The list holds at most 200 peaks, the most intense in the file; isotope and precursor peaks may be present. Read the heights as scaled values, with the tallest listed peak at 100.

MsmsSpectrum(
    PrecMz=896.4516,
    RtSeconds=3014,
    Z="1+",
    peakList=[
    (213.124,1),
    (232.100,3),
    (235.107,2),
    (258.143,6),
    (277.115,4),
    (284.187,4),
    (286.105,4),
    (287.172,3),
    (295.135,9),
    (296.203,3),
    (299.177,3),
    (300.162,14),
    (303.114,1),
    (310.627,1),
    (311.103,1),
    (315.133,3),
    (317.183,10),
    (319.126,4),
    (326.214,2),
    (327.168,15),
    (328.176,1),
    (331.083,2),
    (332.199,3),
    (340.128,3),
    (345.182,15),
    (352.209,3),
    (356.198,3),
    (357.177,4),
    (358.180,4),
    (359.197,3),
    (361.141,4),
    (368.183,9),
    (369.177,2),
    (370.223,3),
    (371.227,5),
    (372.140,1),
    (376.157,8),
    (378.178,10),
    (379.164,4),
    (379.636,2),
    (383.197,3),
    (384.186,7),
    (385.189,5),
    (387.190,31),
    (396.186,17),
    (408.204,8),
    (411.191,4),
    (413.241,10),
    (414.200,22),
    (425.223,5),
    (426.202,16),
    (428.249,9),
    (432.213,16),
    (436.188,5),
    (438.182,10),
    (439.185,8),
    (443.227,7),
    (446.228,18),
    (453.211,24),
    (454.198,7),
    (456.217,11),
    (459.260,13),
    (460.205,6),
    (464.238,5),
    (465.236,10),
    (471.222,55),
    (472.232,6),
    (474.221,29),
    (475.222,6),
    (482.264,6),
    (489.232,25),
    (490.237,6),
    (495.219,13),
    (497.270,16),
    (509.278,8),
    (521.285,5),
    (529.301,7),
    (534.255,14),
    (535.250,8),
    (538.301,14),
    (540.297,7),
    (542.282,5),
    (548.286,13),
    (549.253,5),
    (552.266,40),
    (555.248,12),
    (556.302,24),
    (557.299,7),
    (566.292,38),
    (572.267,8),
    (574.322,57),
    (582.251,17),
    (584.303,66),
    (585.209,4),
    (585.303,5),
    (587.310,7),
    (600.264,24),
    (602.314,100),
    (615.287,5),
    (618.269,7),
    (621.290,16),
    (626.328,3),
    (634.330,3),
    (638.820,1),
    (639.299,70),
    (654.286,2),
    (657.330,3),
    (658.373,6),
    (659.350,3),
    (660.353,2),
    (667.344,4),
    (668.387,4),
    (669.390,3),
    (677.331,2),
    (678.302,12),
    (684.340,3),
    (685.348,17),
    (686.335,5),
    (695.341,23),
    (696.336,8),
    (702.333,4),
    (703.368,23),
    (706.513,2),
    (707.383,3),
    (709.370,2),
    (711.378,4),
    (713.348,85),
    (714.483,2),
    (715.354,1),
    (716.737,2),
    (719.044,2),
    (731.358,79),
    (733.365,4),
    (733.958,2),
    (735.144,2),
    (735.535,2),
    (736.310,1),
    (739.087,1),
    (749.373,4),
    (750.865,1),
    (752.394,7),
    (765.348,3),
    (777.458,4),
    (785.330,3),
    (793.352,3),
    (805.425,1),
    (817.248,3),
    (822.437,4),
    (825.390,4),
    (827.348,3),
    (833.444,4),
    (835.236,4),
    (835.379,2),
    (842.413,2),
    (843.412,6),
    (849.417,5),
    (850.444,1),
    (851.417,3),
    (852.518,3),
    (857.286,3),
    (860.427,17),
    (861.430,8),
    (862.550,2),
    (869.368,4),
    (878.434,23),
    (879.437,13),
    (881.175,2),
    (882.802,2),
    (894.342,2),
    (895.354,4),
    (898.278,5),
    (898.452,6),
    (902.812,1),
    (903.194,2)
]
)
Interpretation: GSISSGLEF
Est. probability: 0.99
Not ruled out: none in contention
Elemental formula: C39H61N9O15
Calculated mass: 895.4287 Da
Precursor mass error: +17.4 ppm
Intensity explained: 50%
Bonds covered: 7 of 8
Source protein: Ataxin-2 (ATXN2, Q99700)
Species: Homo sapiens
Order not shown by the fragments: G1-S2
Fragment matches: 295.135 [y2], 408.204 [y3], 465.236 [y4], 552.266 [y5], 639.299 [y6], 752.394 [y7], 258.143 [b3], 345.182 [b4], 432.213 [b5], 489.232 [b6], 602.314 [b7], 731.358 [b8], 277.115 [y2-H2O], 534.255 [y5-H2O], 621.290 [y6-H2O], 327.168 [b4-H2O], 414.200 [b5-H2O], 471.222 [b6-H2O], 584.303 [b7-H2O], 713.348 [b8-H2O], 317.183 [a4], 574.322 [a7], 703.368 [a8], 878.434 [prec-H2O], 387.190 [int SGLE], 328.176 [b4-H2O iso1], 472.232 [b6-H2O iso1], 490.237 [b6 iso1], 535.250 [y5-H2O iso1], 585.303 [b7-H2O iso1], 879.437 [prec-H2O iso1]

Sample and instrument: The origin of the sample is Homo sapiens. Sample conditions: material: pancreatic islets; clinical group: non-diabetic donor; treatment: none (untreated); extract: HLA class I-bound peptides (W6/32 immunoprecipitation). Digestion: none; peptides measured without protease treatment. MS used: timsTOF SCP.